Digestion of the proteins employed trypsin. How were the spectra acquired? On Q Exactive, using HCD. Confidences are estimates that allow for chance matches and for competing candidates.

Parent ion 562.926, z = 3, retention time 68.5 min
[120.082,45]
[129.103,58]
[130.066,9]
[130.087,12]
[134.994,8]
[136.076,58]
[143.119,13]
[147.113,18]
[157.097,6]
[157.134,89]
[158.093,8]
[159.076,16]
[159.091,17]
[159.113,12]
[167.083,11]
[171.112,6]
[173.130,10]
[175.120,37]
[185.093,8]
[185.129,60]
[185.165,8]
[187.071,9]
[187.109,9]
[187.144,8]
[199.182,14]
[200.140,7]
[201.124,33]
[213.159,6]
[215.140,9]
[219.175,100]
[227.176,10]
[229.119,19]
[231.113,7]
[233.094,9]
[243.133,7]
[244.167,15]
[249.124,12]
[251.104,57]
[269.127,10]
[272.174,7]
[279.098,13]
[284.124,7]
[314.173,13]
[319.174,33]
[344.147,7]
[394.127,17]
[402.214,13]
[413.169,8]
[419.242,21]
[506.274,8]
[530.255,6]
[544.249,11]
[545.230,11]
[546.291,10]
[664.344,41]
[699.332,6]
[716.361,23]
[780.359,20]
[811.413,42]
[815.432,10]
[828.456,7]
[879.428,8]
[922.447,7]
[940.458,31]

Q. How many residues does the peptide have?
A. A total of 15 residues.

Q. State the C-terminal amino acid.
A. Lysine (K).

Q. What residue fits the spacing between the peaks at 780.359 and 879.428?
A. Here the gap is 99.069, a match for valine (V) with its residue mass of 99.068.

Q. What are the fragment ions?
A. 147.113 = y1 +K | 244.167 = y2 +P | 546.291 = y5 +TNS | 780.359 = y7 +SM(+15.99) | 879.428 = y8 +V | 279.098 = b2 +DY | 394.127 = b3 +D | 129.103 = y1-H2O | 130.087 = y1-NH3 | 314.173 = y3-NH3 | 157.097 = y3-H2O++ | 716.361 = y7-CH4SO | 815.432 = y8-CH4SO | 251.104 = a2 | 344.147 = int DID | 136.076 = Imm-Y

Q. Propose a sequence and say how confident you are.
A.
#1 DYDIDSVVSM(+15.99)TNSPK | almost certain, 99%

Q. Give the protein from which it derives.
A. Nitrite oxidoreductase subunit A (narG, Q1PZD8, Kuenenia stuttgartiensis), residues 491 to 505.

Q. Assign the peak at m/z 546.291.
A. m/z 546.291 is y5: the last 5 residues (TNSPK), charge 1+.